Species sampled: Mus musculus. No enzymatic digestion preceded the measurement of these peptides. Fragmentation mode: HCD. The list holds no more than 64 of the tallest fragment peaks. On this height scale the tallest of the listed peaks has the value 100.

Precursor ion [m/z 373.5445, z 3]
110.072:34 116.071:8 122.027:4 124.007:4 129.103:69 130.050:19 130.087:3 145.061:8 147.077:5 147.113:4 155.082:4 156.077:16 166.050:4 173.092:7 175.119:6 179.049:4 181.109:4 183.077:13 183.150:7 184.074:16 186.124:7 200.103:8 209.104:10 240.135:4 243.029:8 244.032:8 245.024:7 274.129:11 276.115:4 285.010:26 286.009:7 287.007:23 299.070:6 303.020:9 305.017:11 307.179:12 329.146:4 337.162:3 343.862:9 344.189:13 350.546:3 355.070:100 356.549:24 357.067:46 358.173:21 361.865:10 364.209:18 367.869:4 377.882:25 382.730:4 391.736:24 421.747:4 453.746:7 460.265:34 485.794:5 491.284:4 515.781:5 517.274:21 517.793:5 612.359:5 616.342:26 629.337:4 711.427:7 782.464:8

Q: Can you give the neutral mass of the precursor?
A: Neutral mass = 3 × (m/z − 1.00728) = 1117.612 Da.

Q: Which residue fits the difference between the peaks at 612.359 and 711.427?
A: Gap: 99.068 | Match: valine (V) | Residue mass: 99.068

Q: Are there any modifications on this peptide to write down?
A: No.

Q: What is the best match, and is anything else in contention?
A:
1) AQHAVKRTAH | firm, 99%

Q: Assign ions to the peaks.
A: 110.072: immonium H, 156.077: y1, 183.077: b2-NH3, 200.103: b2, 209.104: y2-H2O, 307.179: y8 3+, 337.162: b3, 367.869: parent-NH3 3+, 382.730: y7-H2O 2+, 391.736: y7 2+, 460.265: y8 2+, 515.781: y9-NH3 2+, 612.359: y5, 711.427: y6, 782.464: y7